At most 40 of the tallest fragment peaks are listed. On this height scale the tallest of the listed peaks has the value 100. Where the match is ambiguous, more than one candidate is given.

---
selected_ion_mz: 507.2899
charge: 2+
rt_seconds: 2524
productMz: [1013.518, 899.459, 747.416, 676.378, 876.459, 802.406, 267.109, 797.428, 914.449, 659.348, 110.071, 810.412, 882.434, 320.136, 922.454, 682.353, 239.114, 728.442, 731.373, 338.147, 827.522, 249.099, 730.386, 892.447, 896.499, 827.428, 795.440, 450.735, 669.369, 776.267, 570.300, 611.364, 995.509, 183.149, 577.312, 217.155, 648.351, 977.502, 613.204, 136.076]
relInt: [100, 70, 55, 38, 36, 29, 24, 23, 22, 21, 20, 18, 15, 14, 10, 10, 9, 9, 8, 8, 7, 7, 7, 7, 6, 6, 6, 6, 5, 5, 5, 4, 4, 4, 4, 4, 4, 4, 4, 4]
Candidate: GEVQRVQVV
Reliability: strong
Modifications: none
Calculated mass: 1012.5665 Da
Precursor error: -1.3 ppm
Intensity explained: 8%
Backbone bonds with an ion: 5 of 8
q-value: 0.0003
Protein: Mitochondrial inner membrane m-AAA protease component paraplegin (SPG7, Q9UQ90)
Neutral mass: 1012.565 Da
Order taken from the database: G1-V3, Q4-R5
Annotated peaks: 797.428 b7, 728.442 y6, 896.499 b8, 669.369 b6, 570.300 b5, 217.155 y2

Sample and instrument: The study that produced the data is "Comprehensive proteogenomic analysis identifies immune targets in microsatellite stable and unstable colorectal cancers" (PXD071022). The sample was sourced from Homo sapiens. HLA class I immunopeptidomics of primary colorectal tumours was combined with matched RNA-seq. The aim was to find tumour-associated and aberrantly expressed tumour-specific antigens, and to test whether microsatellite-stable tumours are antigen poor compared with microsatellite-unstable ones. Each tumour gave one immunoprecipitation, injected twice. Experimental condition: material: primary tumor tissue (large intestine); clinical group: mucinous adenocarcinoma; extract: HLA class I peptides (W6/32 immunoprecipitation). Proteolytic digestion was not part of the sample preparation. Source instrument: Orbitrap Ascend.